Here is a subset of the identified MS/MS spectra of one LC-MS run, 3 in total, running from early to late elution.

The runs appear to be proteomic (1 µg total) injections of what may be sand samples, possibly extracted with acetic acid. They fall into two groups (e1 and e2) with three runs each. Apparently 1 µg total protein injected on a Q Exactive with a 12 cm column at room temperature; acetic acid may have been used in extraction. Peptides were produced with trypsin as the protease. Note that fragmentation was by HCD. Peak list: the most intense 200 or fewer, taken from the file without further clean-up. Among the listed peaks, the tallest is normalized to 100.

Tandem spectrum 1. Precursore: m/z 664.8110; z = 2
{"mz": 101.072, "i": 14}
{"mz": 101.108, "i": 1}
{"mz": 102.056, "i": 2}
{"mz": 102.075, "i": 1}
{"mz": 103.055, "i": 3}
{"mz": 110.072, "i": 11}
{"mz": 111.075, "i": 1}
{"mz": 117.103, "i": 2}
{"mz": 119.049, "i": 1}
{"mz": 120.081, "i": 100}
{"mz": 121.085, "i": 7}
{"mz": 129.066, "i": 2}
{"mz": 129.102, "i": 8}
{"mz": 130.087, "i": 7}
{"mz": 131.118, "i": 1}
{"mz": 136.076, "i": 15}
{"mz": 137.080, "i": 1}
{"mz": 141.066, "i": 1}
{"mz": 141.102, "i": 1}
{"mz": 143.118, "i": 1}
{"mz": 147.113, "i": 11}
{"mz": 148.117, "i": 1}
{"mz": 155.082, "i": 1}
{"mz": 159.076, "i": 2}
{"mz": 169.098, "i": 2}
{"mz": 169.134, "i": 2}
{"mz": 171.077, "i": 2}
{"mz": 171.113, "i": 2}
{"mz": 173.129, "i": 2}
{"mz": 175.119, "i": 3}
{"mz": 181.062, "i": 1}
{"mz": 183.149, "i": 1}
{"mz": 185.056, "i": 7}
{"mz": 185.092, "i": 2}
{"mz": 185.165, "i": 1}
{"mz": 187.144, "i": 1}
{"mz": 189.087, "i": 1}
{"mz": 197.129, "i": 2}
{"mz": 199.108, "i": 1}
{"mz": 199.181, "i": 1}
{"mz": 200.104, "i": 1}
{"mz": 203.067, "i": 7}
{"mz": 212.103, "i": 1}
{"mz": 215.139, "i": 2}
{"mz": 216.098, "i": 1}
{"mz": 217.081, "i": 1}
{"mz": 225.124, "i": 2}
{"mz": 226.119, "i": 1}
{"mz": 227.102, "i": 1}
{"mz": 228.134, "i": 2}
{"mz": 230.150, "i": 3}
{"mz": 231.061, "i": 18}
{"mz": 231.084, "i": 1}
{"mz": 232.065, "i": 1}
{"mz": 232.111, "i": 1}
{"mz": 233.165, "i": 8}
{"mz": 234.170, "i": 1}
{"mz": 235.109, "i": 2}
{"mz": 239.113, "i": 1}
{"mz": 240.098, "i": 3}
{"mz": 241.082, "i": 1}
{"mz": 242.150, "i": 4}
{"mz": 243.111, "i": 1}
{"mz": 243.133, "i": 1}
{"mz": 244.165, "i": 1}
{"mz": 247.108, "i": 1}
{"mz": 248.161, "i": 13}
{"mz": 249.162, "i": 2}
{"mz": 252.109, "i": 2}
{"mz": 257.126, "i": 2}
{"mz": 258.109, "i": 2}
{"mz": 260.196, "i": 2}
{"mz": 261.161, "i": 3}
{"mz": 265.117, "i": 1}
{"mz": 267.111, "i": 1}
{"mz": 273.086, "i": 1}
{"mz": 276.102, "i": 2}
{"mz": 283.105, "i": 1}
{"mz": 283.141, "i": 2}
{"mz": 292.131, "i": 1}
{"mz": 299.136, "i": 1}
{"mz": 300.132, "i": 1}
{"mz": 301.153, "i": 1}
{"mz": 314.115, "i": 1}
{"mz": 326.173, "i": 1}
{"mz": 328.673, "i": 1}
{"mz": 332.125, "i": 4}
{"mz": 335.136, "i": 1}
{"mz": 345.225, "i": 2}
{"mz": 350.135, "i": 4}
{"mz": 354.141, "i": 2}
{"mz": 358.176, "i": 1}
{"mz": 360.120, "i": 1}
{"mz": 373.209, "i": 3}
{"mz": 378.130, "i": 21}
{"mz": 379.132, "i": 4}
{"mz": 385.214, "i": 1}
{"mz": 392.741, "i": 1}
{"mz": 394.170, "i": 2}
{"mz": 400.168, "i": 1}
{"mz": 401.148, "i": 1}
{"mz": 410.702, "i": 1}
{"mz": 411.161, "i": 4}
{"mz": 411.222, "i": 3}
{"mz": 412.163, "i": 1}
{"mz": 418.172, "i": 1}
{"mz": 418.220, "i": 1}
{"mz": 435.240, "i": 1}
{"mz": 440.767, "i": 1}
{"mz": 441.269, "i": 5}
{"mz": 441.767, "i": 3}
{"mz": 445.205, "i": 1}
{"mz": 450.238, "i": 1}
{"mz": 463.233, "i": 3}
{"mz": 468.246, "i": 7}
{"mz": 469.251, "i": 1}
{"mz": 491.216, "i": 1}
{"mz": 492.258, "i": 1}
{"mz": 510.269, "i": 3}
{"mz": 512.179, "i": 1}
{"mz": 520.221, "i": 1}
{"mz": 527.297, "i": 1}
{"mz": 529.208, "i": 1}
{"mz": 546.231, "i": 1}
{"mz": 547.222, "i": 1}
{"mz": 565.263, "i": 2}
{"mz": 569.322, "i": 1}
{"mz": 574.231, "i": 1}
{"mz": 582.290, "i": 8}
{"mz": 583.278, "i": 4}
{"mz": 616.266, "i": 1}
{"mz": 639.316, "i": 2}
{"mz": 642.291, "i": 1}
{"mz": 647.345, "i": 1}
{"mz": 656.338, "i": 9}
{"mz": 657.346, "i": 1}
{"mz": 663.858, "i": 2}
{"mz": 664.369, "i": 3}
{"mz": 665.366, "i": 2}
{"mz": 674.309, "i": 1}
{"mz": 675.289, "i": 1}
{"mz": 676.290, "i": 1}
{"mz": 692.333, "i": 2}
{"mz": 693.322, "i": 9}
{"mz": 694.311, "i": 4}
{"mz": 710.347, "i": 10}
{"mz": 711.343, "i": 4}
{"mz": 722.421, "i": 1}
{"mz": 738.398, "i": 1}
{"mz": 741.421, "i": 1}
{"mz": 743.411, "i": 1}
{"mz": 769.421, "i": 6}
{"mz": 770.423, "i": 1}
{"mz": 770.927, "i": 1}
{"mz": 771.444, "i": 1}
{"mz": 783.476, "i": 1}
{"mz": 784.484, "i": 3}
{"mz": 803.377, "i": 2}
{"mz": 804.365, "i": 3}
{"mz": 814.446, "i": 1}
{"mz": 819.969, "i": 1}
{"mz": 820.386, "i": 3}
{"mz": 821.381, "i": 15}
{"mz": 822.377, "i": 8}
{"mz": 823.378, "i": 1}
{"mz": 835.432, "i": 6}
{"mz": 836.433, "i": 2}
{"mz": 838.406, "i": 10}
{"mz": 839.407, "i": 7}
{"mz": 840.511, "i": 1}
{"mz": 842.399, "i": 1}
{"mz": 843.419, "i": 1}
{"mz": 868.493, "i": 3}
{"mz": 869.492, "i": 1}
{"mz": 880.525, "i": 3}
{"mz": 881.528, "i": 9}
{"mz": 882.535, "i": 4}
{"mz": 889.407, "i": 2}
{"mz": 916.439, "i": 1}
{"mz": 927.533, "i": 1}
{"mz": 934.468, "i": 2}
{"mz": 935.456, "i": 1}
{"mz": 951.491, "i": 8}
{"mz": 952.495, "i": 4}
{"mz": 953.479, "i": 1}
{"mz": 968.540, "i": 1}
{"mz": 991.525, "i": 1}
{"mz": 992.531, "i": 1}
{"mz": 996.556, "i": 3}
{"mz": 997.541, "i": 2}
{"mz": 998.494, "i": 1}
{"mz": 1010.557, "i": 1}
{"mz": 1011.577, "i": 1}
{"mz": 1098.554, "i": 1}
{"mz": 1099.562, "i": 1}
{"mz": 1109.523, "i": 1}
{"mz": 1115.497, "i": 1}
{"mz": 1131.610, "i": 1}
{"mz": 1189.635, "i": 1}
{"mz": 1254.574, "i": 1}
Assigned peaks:
imm Q	101.072
imm K	101.108
imm Q isotope	102.075
imm F	120.081
imm F isotope	121.085
y1-H2O	129.102
y1-NH3	130.087
imm Y	136.076
imm Y isotope	137.080
y1	147.113
y1 isotope	148.117
a2	203.067
y2-H2O	230.150
b2	231.061
b2 isotope	232.065
int(FL-CO)	233.165
int(FL-CO) isotope	234.170
int(LQ)	242.150
int(QN)	243.111
int(YT-H2O)	247.108
y2	248.161
y2 isotope	249.162
int(QQ)	257.126
int(FL)	261.161
int(YT)	265.117
int(QNG)	300.132
int(NGY)	335.136
a3	350.135
b3-H2O	360.120
b3	378.130
b3 isotope	379.132
y7-H2O++	410.702
y3	411.222
y4-H2O	450.238
y4	468.246
y4 isotope	469.251
b4	491.216
y5-NH3	565.263
y5	582.290
y6-H2O	692.333
y6-NH3	693.322
y6	710.347
y7-NH3	821.381
y7-NH3 isotope	822.377
y7-NH3 2nd isotope	823.378
y7	838.406
y7 isotope	839.407
y8-NH3	934.468
y8	951.491
y8 isotope	952.495
y9	1098.554
y9 isotope	1099.562
Best hit: DDFLQQNGYTK
Confidence in the match: 99%
Theoretical neutral mass: 1327.6044 Da | Intensity explained: 58% | Backbone bonds with an ion: 9 of 10

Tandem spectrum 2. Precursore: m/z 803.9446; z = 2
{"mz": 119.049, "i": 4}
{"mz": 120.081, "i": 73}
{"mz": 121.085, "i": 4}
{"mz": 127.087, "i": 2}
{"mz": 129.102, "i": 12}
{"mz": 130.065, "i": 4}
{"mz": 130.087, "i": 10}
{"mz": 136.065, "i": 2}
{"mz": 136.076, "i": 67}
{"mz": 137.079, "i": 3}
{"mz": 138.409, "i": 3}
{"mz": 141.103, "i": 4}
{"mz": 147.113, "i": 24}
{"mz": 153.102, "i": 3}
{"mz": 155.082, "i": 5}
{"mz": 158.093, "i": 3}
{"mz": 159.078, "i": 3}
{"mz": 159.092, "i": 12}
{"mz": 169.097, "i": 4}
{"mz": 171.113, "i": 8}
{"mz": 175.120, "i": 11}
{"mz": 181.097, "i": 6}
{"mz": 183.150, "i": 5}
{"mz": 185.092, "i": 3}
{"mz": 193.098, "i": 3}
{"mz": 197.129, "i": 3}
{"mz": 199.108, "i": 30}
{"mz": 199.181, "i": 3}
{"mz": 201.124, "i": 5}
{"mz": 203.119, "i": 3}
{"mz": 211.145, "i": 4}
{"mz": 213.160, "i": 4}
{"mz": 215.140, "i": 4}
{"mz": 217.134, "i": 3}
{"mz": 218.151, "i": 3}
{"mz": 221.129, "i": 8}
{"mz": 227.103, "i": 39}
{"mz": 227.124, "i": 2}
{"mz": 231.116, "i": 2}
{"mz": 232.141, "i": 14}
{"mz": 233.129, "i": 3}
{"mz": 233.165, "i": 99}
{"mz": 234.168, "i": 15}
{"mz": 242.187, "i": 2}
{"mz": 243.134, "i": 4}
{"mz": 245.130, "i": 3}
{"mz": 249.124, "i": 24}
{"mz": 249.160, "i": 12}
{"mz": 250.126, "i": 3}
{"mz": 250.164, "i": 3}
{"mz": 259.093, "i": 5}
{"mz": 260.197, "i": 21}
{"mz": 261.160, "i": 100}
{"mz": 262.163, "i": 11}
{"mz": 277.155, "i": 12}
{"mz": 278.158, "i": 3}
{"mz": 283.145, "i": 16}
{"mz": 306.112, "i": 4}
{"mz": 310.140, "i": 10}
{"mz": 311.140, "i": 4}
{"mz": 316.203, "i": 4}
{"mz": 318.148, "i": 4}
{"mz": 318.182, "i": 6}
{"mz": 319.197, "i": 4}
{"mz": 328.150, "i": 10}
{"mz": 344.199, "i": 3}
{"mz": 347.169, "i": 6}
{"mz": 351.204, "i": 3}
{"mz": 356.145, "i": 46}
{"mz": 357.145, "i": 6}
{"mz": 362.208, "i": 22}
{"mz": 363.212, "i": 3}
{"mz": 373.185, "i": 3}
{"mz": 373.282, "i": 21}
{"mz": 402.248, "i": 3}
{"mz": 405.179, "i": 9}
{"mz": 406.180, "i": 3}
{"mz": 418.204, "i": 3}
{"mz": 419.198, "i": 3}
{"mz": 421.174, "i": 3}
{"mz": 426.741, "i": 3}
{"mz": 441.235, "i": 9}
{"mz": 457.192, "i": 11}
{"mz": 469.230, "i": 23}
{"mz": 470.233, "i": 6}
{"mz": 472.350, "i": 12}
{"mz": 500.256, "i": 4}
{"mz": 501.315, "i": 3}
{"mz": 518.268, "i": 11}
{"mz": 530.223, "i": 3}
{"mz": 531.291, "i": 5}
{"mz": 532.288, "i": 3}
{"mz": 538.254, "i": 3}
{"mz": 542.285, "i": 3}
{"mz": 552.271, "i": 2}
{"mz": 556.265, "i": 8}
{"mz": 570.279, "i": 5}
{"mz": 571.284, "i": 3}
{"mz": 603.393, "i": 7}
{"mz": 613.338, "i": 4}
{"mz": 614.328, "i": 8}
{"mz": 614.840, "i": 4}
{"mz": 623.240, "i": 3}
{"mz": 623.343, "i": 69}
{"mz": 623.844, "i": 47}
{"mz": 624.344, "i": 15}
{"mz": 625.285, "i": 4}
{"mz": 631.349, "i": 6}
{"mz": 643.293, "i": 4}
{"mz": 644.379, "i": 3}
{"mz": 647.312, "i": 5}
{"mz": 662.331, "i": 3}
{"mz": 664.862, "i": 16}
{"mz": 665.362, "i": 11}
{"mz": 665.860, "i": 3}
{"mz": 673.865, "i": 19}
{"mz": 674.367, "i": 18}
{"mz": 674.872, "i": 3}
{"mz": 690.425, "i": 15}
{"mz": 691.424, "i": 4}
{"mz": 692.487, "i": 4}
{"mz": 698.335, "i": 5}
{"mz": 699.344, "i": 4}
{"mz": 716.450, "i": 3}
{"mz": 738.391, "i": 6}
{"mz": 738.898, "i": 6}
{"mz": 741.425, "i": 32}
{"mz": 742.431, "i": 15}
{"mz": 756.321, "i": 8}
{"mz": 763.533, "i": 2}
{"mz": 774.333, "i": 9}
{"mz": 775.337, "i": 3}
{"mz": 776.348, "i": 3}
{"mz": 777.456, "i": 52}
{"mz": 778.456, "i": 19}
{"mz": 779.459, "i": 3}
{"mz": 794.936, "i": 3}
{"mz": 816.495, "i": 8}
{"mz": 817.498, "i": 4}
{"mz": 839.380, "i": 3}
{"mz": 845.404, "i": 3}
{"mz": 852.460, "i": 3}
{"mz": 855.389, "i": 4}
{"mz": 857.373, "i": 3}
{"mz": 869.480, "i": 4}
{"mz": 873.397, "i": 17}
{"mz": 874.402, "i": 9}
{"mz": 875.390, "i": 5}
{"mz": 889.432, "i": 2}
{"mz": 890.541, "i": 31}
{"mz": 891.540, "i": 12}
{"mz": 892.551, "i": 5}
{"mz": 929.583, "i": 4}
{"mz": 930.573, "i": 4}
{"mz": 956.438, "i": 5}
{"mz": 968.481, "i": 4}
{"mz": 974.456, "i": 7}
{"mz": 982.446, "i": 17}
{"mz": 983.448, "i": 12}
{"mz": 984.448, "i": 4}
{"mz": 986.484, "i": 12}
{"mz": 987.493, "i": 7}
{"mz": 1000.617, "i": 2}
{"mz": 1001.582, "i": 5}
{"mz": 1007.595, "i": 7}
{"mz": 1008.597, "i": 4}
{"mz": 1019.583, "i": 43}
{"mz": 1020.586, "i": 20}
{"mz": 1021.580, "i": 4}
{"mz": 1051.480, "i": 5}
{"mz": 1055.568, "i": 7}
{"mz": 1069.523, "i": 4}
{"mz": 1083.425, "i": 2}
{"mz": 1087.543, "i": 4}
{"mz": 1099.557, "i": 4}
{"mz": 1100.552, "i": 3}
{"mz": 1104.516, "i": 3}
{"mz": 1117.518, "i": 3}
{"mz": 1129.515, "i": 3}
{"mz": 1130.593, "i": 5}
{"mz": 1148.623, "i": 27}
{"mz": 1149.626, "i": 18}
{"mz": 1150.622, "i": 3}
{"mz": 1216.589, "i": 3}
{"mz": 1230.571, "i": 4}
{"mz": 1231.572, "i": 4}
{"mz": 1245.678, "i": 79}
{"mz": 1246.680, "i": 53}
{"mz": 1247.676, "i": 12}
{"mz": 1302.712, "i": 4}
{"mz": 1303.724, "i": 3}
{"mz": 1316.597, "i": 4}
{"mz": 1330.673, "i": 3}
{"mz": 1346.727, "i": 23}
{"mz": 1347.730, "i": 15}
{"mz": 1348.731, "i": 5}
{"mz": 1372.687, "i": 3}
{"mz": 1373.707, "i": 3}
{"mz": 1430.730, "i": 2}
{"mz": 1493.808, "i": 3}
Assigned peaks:
imm F	120.081
imm F isotope	121.085
y1-H2O	129.102
y1-NH3	130.087
y1	147.113
int(TP-CO)	171.113
int(TP-H2O)	181.097
int(TP)	199.108
int(IS)	201.124
int(VL)	213.160
int(EI-CO)	215.140
int(FT-CO)	221.129
int(PE)	227.103
int(MV)	231.116
a2	233.165
a2 isotope	234.168
y2-H2O	242.187
int(EI)	243.134
int(FT)	249.124
int(FT) isotope	250.126
int(EE)	259.093
y2	260.197
b2	261.160
b2 isotope	262.163
int(SSM)	306.112
int(TPE-H2O)	310.140
int(TPE-H2O) isotope	311.140
int(SMV)	318.148
int(TPE)	328.150
b3-H2O	344.199
int(PEE)	356.145
int(PEE) isotope	357.145
b3	362.208
b3 isotope	363.212
y3	373.282
int(SSMV)	405.179
int(SSMV) isotope	406.180
int(ISSM)	419.198
int(TPEE)	457.192
int(PEEI)	469.230
int(PEEI) isotope	470.233
y4	472.350
int(PEEIS)	556.265
y5	603.393
y11++	623.343
y11++ isotope	623.844
y11++ 2nd isotope	624.344
int(PEEISS)	643.293
y12-H2O++	664.862
y12-H2O++ isotope	665.362
y12-H2O++ 2nd isotope	665.860
y12++	673.865
y12++ isotope	674.367
y12++ 2nd isotope	674.872
y6	690.425
y6 isotope	691.424
y13-H2O++	738.391
y13-H2O++ isotope	738.898
y7	777.456
y7 isotope	778.456
y7 2nd isotope	779.459
parent-H2O++	794.936
y8	890.541
y8 isotope	891.540
y8 2nd isotope	892.551
b9-H2O	986.484
b9-H2O isotope	987.493
y9	1019.583
y9 isotope	1020.586
b10-H2O	1117.518
y10	1148.623
y10 isotope	1149.626
y10 2nd isotope	1150.622
b11-H2O	1216.589
y11	1245.678
y11 isotope	1246.680
y11 2nd isotope	1247.676
y12	1346.727
y12 isotope	1347.730
y12 2nd isotope	1348.731
y13	1493.808
Best hit: IFTPEEISSMVLLK
Confidence in the match: 99%
Theoretical neutral mass: 1605.8688 Da | Intensity explained: 68% | Backbone bonds with an ion: 13 of 13

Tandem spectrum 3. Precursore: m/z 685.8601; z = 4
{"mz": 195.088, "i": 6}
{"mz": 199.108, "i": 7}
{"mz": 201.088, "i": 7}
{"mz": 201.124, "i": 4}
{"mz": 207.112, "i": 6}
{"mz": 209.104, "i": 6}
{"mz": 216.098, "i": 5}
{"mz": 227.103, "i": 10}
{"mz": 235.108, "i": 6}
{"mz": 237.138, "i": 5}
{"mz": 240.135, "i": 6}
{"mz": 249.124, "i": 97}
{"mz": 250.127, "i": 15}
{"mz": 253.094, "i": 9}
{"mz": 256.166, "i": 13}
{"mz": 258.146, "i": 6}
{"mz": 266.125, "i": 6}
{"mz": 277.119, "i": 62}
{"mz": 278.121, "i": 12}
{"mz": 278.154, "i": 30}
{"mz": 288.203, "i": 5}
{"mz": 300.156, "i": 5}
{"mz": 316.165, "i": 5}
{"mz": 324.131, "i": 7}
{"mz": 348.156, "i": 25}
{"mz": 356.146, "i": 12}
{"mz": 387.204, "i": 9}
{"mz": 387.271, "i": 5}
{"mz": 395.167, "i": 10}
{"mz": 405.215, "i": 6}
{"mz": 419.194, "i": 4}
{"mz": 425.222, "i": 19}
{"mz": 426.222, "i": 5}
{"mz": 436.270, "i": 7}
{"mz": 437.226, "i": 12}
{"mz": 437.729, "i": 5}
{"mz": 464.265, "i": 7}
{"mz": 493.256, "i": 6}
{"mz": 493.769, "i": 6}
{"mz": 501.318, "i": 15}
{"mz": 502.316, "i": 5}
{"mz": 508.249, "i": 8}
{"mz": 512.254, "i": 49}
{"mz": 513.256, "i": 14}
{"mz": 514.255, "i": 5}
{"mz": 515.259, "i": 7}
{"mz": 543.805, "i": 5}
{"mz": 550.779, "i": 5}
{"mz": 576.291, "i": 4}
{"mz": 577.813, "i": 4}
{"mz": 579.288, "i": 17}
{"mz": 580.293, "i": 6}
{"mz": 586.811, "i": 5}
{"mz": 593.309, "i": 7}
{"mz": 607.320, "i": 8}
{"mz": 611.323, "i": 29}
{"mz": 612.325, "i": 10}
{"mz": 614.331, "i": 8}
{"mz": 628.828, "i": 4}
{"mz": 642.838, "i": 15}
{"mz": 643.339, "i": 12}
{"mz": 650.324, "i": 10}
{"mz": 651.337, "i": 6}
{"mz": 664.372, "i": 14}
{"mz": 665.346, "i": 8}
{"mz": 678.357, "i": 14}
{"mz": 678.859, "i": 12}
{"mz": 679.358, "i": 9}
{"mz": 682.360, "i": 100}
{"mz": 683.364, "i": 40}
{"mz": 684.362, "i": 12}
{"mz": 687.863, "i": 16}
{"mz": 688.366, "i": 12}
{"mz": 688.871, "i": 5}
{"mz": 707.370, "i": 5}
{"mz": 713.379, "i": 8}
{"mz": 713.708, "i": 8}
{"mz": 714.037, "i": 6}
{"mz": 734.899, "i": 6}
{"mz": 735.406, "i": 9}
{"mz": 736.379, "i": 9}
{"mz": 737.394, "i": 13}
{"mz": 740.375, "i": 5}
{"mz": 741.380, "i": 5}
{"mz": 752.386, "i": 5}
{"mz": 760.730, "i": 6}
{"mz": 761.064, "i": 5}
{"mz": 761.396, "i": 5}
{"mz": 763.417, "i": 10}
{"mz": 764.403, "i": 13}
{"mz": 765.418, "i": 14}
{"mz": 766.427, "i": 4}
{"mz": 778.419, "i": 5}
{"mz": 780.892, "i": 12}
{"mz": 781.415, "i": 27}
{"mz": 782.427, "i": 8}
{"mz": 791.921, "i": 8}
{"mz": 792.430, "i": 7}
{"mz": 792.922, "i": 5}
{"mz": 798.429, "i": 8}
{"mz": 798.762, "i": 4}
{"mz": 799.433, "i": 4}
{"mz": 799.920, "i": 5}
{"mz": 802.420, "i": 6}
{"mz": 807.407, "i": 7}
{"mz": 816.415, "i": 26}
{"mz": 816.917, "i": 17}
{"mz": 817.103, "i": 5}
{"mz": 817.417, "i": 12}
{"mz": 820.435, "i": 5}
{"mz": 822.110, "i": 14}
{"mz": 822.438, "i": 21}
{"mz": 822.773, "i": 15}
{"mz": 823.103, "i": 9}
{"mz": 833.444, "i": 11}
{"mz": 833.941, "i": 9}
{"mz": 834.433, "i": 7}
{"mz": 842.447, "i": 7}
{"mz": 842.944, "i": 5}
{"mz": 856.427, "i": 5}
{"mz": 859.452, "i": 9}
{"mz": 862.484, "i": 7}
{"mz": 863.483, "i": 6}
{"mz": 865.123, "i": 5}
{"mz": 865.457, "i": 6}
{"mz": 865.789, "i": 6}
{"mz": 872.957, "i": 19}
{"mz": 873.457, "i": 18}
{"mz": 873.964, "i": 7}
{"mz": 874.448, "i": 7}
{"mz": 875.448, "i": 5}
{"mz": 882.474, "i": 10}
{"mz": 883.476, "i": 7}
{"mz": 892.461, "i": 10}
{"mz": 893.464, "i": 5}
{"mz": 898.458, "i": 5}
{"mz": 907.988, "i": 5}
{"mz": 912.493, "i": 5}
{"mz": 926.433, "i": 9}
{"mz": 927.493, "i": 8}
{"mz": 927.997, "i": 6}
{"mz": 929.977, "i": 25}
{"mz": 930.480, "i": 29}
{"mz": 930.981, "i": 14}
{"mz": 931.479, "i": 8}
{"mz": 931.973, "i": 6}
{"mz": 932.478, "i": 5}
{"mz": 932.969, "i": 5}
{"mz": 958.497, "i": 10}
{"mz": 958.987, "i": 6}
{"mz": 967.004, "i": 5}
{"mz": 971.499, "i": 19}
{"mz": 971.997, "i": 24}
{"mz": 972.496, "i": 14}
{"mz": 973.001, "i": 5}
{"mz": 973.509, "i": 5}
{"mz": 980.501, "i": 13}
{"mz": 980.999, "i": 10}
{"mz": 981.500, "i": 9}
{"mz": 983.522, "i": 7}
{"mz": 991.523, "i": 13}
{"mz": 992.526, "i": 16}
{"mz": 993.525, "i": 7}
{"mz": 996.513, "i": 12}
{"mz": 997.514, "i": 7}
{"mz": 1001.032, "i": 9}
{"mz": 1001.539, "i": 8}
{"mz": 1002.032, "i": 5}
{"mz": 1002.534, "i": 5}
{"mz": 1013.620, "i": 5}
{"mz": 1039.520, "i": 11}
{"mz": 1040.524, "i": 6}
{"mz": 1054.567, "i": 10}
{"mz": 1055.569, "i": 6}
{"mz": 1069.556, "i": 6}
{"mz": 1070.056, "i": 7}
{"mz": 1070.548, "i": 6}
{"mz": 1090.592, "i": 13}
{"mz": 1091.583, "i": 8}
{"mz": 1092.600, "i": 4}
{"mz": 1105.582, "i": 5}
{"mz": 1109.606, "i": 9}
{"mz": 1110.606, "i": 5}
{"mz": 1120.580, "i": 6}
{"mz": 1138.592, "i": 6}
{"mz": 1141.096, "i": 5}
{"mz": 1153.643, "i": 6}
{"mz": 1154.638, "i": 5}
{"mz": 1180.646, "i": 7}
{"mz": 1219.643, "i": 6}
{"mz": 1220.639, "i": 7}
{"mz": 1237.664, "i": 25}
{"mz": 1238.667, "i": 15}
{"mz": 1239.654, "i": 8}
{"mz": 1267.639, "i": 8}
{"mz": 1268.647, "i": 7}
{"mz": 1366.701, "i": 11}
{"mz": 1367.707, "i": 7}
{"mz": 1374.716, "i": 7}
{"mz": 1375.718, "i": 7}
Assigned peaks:
int(HG)	195.088
int(EA)	201.088
int(TV)	201.124
int(SF-CO)	207.112
int(AH)	209.104
int(NT)	216.098
int(SF)	235.108
int(AVS-H2O)	240.135
a2	249.124
a2 isotope	250.127
int(HD)	253.094
int(ALA)	256.166
int(AVS)	258.146
int(HGA)	266.125
b2	277.119
b2 isotope	278.121
y2	278.154
int(DAL)	300.156
int(AHD)	324.131
b3	348.156
int(AAHD)	395.167
int(AVSF)	405.215
b8-H2O++	419.194
y3	425.222
y3 isotope	426.222
y4	512.254
y4 isotope	513.256
y4 2nd isotope	514.255
y5-H2O	593.309
y5	611.323
y5 isotope	612.325
y6	682.360
y6 isotope	683.364
y6 2nd isotope	684.362
y13++	687.863
y13++ isotope	688.366
y13++ 2nd isotope	688.871
y20+++	713.379
y20+++ isotope	713.708
y20+++ 2nd isotope	714.037
y14++	737.394
b7	740.375
b14++	752.386
y22+++	760.730
y22+++ isotope	761.064
y22+++ 2nd isotope	761.396
y7-H2O	763.417
y7-NH3	764.403
b15++	780.892
y23+++	798.429
y23+++ isotope	798.762
b16-H2O++	807.407
b16++	816.415
b16++ isotope	816.917
b16++ 2nd isotope	817.417
y24+++	822.110
y24+++ isotope	822.438
y24+++ 2nd isotope	822.773
y24+++ 3rd isotope	823.103
y16-H2O++	842.447
y16-H2O++ isotope	842.944
y25+++	865.123
y25+++ isotope	865.457
y25+++ 2nd isotope	865.789
b17++	872.957
b17++ isotope	873.457
b17++ 2nd isotope	873.964
y8	882.474
y8 isotope	883.476
y17++	907.988
b9	926.433
b18++	929.977
b18++ isotope	930.480
b18++ 2nd isotope	930.981
b18++ 3rd isotope	931.479
b19-H2O++	971.499
b19-H2O++ isotope	971.997
b19-H2O++ 2nd isotope	972.496
b19-H2O++ 3rd isotope	973.001
b19++	980.501
b19++ isotope	980.999
b19++ 2nd isotope	981.500
y19-NH3++	992.526
y9	996.513
y9 isotope	997.514
y19++	1001.032
y19++ isotope	1001.539
y19++ 2nd isotope	1002.032
y19++ 3rd isotope	1002.534
b10	1039.520
b10 isotope	1040.524
y20++	1069.556
y20++ isotope	1070.056
y10	1109.606
y10 isotope	1110.606
b11-H2O	1120.580
b11	1138.592
y11	1180.646
y12-H2O	1219.643
y12-NH3	1220.639
y12	1237.664
y12 isotope	1238.667
b12	1267.639
b12 isotope	1268.647
b13	1366.701
b13 isotope	1367.707
y13	1374.716
y13 isotope	1375.718
Best hit: FEALAAHDALVEVHGALNTVAVSFMK
Confidence in the match: 99%
Theoretical neutral mass: 2739.4054 Da | Intensity explained: 67% | Backbone bonds with an ion: 22 of 25